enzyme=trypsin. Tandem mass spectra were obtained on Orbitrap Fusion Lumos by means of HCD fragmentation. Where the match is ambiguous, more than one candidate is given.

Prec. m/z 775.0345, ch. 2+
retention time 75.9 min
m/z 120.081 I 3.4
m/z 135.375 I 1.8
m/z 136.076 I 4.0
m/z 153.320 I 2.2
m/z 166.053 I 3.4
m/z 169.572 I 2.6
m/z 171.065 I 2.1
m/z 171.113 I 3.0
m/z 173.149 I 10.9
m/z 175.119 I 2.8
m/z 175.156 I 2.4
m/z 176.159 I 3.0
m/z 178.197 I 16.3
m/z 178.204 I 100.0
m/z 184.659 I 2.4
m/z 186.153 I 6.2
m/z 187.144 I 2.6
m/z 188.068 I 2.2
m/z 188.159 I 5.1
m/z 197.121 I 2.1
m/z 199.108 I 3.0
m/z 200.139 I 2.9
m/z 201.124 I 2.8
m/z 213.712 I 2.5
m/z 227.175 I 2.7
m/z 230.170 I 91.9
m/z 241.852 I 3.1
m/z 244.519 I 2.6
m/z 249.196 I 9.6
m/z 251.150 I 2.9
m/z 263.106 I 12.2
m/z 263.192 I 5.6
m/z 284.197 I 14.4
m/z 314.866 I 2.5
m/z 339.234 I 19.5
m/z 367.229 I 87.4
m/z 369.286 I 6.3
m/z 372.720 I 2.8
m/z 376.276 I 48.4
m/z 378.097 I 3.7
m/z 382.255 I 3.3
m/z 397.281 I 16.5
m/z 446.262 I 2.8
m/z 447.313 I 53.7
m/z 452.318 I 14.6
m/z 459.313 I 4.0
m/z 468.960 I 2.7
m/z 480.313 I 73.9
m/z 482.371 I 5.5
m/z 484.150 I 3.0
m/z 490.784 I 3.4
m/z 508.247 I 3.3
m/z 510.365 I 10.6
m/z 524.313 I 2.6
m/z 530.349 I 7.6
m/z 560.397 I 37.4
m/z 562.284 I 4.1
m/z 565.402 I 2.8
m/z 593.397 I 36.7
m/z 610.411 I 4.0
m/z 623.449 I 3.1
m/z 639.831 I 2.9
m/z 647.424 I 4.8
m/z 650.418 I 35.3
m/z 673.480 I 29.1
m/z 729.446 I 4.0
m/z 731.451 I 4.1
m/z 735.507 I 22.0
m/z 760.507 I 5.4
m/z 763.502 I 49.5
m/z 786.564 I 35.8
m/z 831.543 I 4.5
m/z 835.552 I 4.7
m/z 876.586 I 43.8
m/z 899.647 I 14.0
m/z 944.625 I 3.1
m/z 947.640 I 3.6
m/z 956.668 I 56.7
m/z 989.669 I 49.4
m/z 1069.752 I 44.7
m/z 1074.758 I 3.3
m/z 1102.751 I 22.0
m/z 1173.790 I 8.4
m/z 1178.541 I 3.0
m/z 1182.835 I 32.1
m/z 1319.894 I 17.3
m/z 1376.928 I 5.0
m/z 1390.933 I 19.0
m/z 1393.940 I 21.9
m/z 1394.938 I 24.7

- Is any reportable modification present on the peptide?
  Yes, record a TMT 6/10/11-plex tag on the N-terminus and a TMT 6/10/11-plex tag on K10.

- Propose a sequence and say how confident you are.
  (tmt)-HLLGLLLIAK(tmt)
ID confidence: high

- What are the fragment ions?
  230.170 is tag ion, 367.229 is b(1), 480.313 is b(2), 956.668 is y(7), 447.313 is y(2), 763.502 is b(5), 989.669 is b(7), 376.276 is y(1), 1069.752 is y(8), 876.586 is b(6), 560.397 is y(3), 593.397 is b(3), 786.564 is y(5), 650.418 is b(4), 1182.835 is y(9), 673.480 is y(4), 1102.751 is b(8), 735.507 is a(5), 339.234 is a(1), 397.281 is LLGL internal, 452.318 is a(2), 284.197 is LLG internal, 899.647 is y(6), 1173.790 is b(9), 1074.758 is a(8), 382.255 is b(5)++, 171.113 is LG internal, 565.402 is a(3), 227.175 is LL internal